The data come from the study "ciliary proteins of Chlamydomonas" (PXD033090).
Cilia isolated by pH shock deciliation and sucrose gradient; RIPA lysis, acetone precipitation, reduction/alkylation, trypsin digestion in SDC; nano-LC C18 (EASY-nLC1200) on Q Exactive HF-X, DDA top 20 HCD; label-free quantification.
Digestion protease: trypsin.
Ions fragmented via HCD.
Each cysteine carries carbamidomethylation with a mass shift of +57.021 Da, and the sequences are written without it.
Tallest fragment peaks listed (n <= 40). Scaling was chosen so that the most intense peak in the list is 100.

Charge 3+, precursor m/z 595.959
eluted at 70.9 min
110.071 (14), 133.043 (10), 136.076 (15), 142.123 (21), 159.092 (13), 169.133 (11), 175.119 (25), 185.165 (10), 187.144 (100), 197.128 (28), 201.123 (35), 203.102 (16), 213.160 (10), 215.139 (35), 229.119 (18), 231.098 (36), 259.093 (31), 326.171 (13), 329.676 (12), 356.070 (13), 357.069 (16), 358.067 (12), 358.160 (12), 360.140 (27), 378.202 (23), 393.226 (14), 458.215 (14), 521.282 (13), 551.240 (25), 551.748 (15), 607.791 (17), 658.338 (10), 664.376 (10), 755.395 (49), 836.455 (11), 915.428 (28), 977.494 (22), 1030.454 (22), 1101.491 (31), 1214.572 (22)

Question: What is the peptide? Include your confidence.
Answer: ITEEVLADCPHQAFR (confidence 0.99)

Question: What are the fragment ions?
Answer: 175.119 -> y1; 393.226 -> y3; 521.282 -> y4; 658.338 -> y5; 329.676 -> y5^2; 755.395 -> y6; 378.202 -> y6^2; 915.428 -> y7; 458.215 -> y7^2; 1030.454 -> y8; 1101.491 -> y9; 1214.572 -> y10; 607.791 -> y10^2; 215.139 -> b2; 197.128 -> b2-18; 326.171 -> b3-18; 187.144 -> a2; 185.165 -> int(VL-28); 201.123 -> int(EV-28); 203.102 -> int(TE-28); 213.160 -> int(VL); 229.119 -> int(EV); 231.098 -> int(TE); 259.093 -> int(EE); 358.160 -> int(EEV); 360.140 -> int(TEE); 110.071 -> imm H; 133.043 -> imm C(cam)

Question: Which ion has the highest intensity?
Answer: m/z: 187.144 | Ion: a2 | Description: the first 2 residues (IT), charge 1+, minus CO

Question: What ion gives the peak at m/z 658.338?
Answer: m/z 658.338 is due to y5, that is, the last 5 residues (HQAFR), charge 1+.

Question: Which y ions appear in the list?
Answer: y1, y3, y4, y5, y6, y7, y8, y9 and y10.